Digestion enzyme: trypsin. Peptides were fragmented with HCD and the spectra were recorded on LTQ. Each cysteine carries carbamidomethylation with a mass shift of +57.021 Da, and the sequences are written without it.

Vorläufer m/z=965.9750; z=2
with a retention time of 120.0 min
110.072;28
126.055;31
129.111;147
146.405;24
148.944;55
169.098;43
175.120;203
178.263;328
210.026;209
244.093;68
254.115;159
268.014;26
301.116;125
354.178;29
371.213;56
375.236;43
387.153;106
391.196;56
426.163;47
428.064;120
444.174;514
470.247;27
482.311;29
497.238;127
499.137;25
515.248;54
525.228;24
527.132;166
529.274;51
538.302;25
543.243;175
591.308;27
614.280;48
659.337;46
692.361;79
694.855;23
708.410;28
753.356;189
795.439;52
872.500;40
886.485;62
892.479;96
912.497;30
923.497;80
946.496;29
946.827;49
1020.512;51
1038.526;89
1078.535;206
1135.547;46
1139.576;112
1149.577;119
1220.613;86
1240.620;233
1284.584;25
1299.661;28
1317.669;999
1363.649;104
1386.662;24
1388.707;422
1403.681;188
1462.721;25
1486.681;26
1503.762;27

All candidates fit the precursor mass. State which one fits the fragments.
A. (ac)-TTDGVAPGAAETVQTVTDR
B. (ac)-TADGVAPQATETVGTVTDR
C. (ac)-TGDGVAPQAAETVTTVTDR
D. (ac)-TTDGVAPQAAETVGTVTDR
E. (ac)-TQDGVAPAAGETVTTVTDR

Choose E, (ac)-TQDGVAPAAGETVTTVTDR.

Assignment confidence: 99%
Fragment matches: 1317.669 = y13, 444.174 = b4, 1388.707 = y14, 1078.535 = y10, 175.120 = y1, 543.243 = b5, 254.115 = b2-H2O, 301.116 = QDG internal, 1149.577 = y11, 387.153 = b3, 892.479 = y8, 1220.613 = y12, 692.361 = y6, 244.093 = QD internal, 391.196 = y3, 515.248 = a5, 614.280 = b6, 426.163 = b4-H2O, 659.337 = y13++, 169.098 = AP internal, 1299.661 = y13-H2O, 591.308 = y5, 525.228 = b5-H2O, 694.855 = y14++